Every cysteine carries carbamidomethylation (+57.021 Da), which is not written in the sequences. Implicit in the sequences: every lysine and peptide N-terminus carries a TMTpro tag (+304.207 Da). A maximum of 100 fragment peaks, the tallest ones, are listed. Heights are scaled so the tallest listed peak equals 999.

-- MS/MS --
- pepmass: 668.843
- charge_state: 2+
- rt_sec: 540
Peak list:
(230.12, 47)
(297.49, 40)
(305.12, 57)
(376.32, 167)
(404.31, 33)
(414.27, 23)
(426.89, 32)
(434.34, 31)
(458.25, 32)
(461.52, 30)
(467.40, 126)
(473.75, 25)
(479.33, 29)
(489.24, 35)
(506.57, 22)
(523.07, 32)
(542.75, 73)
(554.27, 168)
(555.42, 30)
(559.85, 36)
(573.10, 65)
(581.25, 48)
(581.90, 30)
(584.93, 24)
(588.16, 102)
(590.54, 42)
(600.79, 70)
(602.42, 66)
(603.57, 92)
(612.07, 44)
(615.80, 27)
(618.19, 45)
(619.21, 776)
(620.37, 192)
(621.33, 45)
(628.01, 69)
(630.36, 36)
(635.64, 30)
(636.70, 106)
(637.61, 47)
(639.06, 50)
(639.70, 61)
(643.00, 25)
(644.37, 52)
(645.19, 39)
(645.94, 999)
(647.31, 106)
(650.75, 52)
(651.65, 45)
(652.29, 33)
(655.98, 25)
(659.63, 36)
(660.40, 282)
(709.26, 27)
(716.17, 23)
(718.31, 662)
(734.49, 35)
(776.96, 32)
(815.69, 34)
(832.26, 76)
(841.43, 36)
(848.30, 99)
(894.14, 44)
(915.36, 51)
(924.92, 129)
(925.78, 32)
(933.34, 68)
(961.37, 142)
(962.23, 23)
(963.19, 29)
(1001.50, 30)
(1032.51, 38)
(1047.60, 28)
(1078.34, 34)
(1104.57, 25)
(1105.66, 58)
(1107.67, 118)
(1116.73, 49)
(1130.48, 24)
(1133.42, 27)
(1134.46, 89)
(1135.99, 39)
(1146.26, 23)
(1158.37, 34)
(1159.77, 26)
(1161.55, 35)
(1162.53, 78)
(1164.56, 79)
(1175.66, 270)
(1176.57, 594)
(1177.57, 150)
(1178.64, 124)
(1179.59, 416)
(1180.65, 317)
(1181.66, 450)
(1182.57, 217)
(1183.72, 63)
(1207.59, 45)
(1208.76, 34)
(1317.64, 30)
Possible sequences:
- AINDNTNS[Formyl]R | fairly high, 90%
Calculated monoisotopic mass: 1335.6703 Da | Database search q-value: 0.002 | Source protein: Transmembrane emp24 domain-containing protein 2 (Tmed2, Q9R0Q3) | Protein positions: 160-168 | Precursor neutral mass: 1335.671 Da | Stretches of unproven order: N3-D4, N5-N7
Matched peaks: 376.32 b1; 489.24 b2; 619.21 y5; 620.37 y5 isotope; 716.17 y6-H2O; 718.31 b4; 848.30 y7; 915.36 b6-H2O; 961.37 y8; 962.23 y8 isotope; 1047.60 b7; 1134.46 a8; 1162.53 b8

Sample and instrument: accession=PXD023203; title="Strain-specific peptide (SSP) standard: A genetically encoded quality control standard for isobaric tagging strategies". organism=Mus musculus. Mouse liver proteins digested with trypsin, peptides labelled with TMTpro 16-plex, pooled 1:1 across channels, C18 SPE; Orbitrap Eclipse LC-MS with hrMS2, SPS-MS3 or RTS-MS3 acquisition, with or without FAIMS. Peptides were produced with trypsin as the protease. Tandem mass spectra were obtained on Orbitrap Eclipse by means of CID fragmentation. MS2 resolution: low (0.5 m/z tolerance).